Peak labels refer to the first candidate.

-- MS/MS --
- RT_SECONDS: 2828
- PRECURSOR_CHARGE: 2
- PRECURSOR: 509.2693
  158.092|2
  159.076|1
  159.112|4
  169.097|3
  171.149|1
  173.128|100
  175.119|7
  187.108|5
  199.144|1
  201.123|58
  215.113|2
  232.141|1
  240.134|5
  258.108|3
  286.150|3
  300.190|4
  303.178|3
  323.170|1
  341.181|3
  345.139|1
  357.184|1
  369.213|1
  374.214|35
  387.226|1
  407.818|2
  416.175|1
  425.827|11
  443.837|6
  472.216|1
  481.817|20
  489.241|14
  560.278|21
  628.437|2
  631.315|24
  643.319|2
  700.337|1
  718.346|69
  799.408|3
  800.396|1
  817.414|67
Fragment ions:
| m/z | ion |
|---|---|
| 175.12 | y1+ +R |
| 232.14 | y2+ +G |
| 631.32 | y5+ +LND[Carbamidomethyl] |
| 718.35 | y6+ +S |
| 817.41 | y7+ +V |
| 201.12 | b2+ +VT |
| 300.19 | b3+ +V |
| 387.23 | b4+ +S |
| 158.09 | y1-NH3+ |
| 215.11 | y2-NH3+ |
| 700.34 | y6-H2O+ |
| 799.41 | y7-H2O+ |
| 800.40 | y7-NH3+ |
| 369.21 | b4-H2O+ |
| 173.13 | a2+ |
| 159.11 | VS-CO internal |
| 169.10 | VS-H2O internal |
| 187.11 | VS internal |
Candidate sequences: {"VTVSLND[Carbamidomethyl]GR": 0.70}
Measured neutral mass: 1016.524 Da

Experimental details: Field populations of the nitrogen-fixing cyanobacterium Trichodesmium were sampled over a diel cycle in the subtropical Atlantic to follow day-night oscillations of the proteome. Colonies were collected in biological triplicate at several time points, and the study asks how photosynthesis and nitrogen fixation can occur together during the day. Experimental condition: organism: Trichodesmium; material: colonies of mixed morphology; setting: open ocean surface, subtropical Atlantic; extract: SDS protein extract, tryptic digest. Proteins were subjected to digestion with trypsin. The instrument used was Q Exactive HF.